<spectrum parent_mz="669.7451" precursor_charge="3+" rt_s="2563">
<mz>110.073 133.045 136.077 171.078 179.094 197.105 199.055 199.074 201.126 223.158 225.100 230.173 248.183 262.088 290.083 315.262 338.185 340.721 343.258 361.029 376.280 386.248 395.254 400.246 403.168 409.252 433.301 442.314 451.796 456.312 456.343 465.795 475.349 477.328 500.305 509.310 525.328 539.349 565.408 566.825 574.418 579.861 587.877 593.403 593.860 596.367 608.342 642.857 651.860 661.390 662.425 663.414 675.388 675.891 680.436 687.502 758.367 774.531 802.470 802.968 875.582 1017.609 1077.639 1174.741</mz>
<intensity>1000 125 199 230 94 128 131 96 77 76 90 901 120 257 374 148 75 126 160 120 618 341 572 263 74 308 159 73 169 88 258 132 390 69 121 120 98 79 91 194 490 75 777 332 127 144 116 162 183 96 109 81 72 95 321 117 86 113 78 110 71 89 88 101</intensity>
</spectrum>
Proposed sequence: (tmt)-ILHSHISDTSIVVK(tmt)
Assignment confidence: near certain, 98%
Mods: a TMT 6/10/11-plex tag on the N-terminus and a TMT 6/10/11-plex tag on K14 | Elemental formula: C85[13C]8H157N21[15N]2O25 | Error: +10.2 ppm | Matched intensity: 57% | Neutral mass: 2006.213 Da
Annotated peaks: 376.280: y1; 475.349: y2; 574.418: y3; 687.502: y4; 774.531: y5; 875.582: y6; 1077.639: y8; 343.258: b1; 456.343: b2; 593.403: b3; 680.436: b4; 340.721: b4^2; 409.252: b5^2; 465.795: b6^2; 1017.609: b7; 509.310: b7^2; 566.825: b8^2; 662.425: b4-H2O; 400.246: b5-H2O^2; 500.305: b7-H2O^2; 608.342: b9-H2O^2; 651.860: b10-H2O^2; 315.262: a1; 565.408: a3; 197.105: internal HS-CO; 201.126: internal IS; 225.100: internal HS; 338.185: internal LHS; 110.073: imm. H; 230.173: tag ion

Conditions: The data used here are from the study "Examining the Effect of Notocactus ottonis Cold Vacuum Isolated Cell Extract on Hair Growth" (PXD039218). Recorded for this sample: organism: Mus musculus; material: skin; treatment: vehicle (propylene glycol, ethanol, water); time: 1 week; fraction: 4. The sample was digested using trypsin. Fragmentation was carried out by HCD, with Q Exactive as the instrument.